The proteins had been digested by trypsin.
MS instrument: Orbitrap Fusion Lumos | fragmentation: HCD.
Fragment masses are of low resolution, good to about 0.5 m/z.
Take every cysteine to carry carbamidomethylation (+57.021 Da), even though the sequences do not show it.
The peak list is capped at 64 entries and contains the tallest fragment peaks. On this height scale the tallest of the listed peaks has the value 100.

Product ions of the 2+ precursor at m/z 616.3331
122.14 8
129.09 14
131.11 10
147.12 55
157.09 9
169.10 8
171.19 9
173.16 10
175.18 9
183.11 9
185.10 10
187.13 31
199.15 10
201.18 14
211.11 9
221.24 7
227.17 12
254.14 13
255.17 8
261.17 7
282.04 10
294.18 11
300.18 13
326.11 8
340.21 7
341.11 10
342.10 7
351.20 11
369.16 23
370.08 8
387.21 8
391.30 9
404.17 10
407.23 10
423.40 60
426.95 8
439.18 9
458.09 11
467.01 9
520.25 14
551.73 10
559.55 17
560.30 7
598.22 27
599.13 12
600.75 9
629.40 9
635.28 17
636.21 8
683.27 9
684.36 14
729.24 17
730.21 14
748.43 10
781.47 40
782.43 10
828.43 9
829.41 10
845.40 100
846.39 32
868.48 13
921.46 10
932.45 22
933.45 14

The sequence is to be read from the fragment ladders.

Since the precursor at m/z 616.3331 has charge 2+, its neutral mass is 1230.652 Da.

y ladder, read from the C-terminal end, beginning with water plus a proton (19.018):
y1 147.12: +128.10 = K/Q
y2 294.18: +147.06 = maybe F, or M(+15.99)
y3 407.23: +113.05 = L/I
y4 520.25: +113.02 = L/I
y5 635.28: +115.03 = D
y6 748.43: +113.15 = L/I
y7 845.40: +96.97 = P
y8 932.45: +87.05 = S
Whole peptide (MH+) minus the last y ion: 299.21 = a mass that would fit L/I + W

The b ions, taken from the N-terminus, build up from a proton (1.007):
b 187.13: +186.12 = a mass that would fit W, or A + D, or E + G, or S + V
b 300.18: +113.05 = L/I
b 387.21: +87.03 = S

Reading, N- to C-terminus: <186.12>LSPLDLL<147.06>(K/Q) (unresolved stretches are given as masses). Mass does not tell L from I, so L stands for either.

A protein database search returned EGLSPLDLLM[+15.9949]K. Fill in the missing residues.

186.12 Da is EG, whose residues add up to 186.064.
147.06 Da is M[+15.9949], whose residues add up to 147.035.
Whole peptide: calculated 1230.653 Da, measured 1230.652.

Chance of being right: 0.99
Ion assignments: 845.40 -> y7; 423.40 -> y7(2+); 147.12 -> y1; 846.39 -> y7 M+1; 187.13 -> b2; 369.16 -> b4-18; 932.45 -> y8; 635.28 -> y5; 933.45 -> y8 M+1; 129.09 -> y1-18; 684.36 -> a7; 520.25 -> y4; 300.18 -> b3; 294.18 -> y2; 407.23 -> y3; 282.04 -> b3-18; 748.43 -> y6; 828.43 -> y7-17; 169.10 -> b2-18; 370.08 -> b4-18 M+1; 387.21 -> b4; 636.21 -> y5 M+1